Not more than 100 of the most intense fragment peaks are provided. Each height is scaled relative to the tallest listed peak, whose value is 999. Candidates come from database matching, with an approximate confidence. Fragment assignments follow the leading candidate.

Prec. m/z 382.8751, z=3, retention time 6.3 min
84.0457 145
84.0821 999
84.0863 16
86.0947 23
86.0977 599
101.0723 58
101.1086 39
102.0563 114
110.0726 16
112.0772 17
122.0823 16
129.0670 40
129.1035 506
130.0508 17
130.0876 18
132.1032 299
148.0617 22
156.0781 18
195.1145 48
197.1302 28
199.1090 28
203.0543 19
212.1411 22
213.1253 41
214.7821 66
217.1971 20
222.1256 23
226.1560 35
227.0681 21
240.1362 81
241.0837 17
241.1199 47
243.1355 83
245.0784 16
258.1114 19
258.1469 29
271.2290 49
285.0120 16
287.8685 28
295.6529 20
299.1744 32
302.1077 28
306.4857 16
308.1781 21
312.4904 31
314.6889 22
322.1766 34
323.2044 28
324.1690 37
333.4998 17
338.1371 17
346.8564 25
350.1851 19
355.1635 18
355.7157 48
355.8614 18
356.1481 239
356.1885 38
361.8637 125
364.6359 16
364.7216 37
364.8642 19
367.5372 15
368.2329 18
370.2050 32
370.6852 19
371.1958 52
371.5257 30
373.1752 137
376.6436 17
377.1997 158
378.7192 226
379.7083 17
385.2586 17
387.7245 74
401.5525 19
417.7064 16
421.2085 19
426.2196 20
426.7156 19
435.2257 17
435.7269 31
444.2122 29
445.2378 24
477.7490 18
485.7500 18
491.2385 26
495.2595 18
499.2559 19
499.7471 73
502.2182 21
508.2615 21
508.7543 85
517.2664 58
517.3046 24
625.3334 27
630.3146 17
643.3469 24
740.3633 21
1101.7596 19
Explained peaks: 84.0821 -> imm(K-NH3), 86.0977 -> imm(L/I), 132.1032 -> y1, 356.1481 -> b3-NH3, 378.7192 -> y6-H2O++, 377.1997 -> precursor-NH3+++, 84.0457 -> imm(E-H2O), 373.1752 -> b3, 102.0563 -> imm(E), 243.1355 -> y2-H2O, 240.1362 -> b2-H2O, 387.7245 -> y6++, 499.7471 -> b8-NH3++, 101.0723 -> imm(Q), 371.1958 -> y3-H2O, 241.1199 -> b2-NH3, 101.1086 -> a1, 258.1469 -> b2, 323.2044 -> y5++, 445.2378 -> y7++, 517.3046 -> y4, 314.6889 -> y5-NH3++, 502.2182 -> b4, 508.2615 -> b8++, 499.2559 -> b8-H2O++, 355.1635 -> b3-H2O, 435.2257 -> b7-NH3++, 385.2586 -> int. KKQ, 630.3146 -> b5, 379.7083 -> b6++
Proposed sequence: KEDEKKQEL, probability 0.99
Modified residues: none
Chemical formula: C48H83N13O19
Theoretical neutral mass: 1145.5928 Da
Error: +9.3 ppm
Matched intensity: 61%
From protein: Protein FAM13A (FAM13A, O94988)
Protein's organism: Homo sapiens
Residues whose order the peaks leave open: K1-E2, Q7-E8

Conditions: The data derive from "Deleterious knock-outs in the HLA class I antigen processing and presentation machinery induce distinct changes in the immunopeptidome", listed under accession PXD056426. organism=Homo sapiens. Experimental condition: strain: HAP1; material: cultured cells; extract: HLA class I immunopeptides (W6/32 immunoprecipitation). Digestion enzyme: none used. Fragmentation: HCD; instrument: Q Exactive HF.